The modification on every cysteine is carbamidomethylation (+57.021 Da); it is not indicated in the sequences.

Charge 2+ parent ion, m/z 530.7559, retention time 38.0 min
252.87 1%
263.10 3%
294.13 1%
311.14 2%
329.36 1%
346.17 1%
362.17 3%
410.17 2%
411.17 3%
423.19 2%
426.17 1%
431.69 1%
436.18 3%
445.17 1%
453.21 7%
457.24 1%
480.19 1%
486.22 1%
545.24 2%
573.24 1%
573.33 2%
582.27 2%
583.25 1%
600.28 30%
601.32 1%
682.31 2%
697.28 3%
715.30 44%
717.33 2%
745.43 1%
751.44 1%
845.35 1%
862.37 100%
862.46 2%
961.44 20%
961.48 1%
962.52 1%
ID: VVFDFYDR
Estimated probability: 0.99
Modifications: none
Chemical formula: C51H69N11O14
Theoretical neutral mass: 1059.5025 Da
Mass error: -5.0 ppm
Protein match: Elongation factor 4 (lepA, B8H2Z7)
Residues: 455-462
Organism: Caulobacter vibrioides
Peptide ends: one end was not made by the enzyme
Ions assigned:
252.87 1% ?
263.10 3% internal-FD
294.13 1% ?
311.14 2% ?
329.36 1% ?
346.17 1% ?
362.17 3% internal-VFD
410.17 2% internal-FDF
411.17 3% ?
423.19 2% ?
426.17 1% ?
431.69 1% y6++
436.18 3% y3-NH3
445.17 1% ?
453.21 7% y3
457.24 1% ?
480.19 1% ?
486.22 1% ?
545.24 2% ?
573.24 1% ?
573.33 2% ?
582.27 2% y4-H2O
583.25 1% y4-NH3
600.28 30% y4
601.32 1% ?
682.31 2% ?
697.28 3% ?
715.30 44% y5
717.33 2% ?
745.43 1% ?
751.44 1% ?
845.35 1% y6-NH3
862.37 100% y6
862.46 2% ?
961.44 20% y7
961.48 1% ?
962.52 1% ?

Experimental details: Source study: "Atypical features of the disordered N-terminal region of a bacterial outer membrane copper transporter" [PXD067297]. The biological material was derived from Caulobacter vibrioides NA1000. The sample: strain: NA1000; medium: PYE. Peptides were generated by digestion with trypsin. The experiment used timsTOF Pro as its mass spectrometer.